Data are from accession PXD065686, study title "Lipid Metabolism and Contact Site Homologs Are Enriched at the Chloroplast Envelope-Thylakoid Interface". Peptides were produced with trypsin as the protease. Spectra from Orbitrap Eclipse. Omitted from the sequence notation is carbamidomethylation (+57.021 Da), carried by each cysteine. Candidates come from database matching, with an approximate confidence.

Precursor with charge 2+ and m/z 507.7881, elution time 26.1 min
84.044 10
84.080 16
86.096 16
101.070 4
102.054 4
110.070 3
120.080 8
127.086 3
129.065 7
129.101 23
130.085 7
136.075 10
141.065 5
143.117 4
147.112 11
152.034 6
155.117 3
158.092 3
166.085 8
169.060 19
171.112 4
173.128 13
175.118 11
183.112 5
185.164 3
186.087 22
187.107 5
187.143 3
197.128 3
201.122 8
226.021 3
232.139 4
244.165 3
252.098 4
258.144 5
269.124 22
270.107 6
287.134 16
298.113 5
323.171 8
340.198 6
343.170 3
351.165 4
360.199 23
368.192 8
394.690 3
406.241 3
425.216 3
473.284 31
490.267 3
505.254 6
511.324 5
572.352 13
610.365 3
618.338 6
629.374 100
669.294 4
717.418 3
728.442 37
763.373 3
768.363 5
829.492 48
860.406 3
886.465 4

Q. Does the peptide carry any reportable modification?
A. Modifications to report: none.

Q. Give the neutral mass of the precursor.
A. Result 1013.562 Da; calc: (m/z − 1.00728) × 2.

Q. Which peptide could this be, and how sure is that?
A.
  GQTVGVIGAGR [0.99]

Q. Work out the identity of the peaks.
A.
y7	629.374
y9	829.492
y8	728.442
y5	473.284
y4	360.199
b2	186.087
b3-H2O	269.124
b2-NH3	169.060
imm. L/I	86.096
b3	287.134
y6	572.352
internal-TV-CO	173.128
y1	175.118
imm. Q-NH3	84.044
internal-TV	201.122
b4-H2O	368.192
internal-GA	129.065
b3-NH3	270.107
internal-TVG	258.144
internal-TV-H2O	183.112
internal-IG-CO	143.117
internal-IG	171.112
imm. Q	101.070
y2	232.139
a2	158.092
y9-H2O^2	406.241
y4-NH3	343.170
b5-H2O	425.216

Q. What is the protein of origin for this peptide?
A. glycerate dehydrogenase (KIW84_066233, A0A9D4WGE1, Pisum sativum), residues 165 to 175.

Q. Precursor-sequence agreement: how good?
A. From the calculated m/z, 507.7882, an error of -0.1 ppm follows.

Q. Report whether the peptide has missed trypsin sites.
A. Zero missed sites.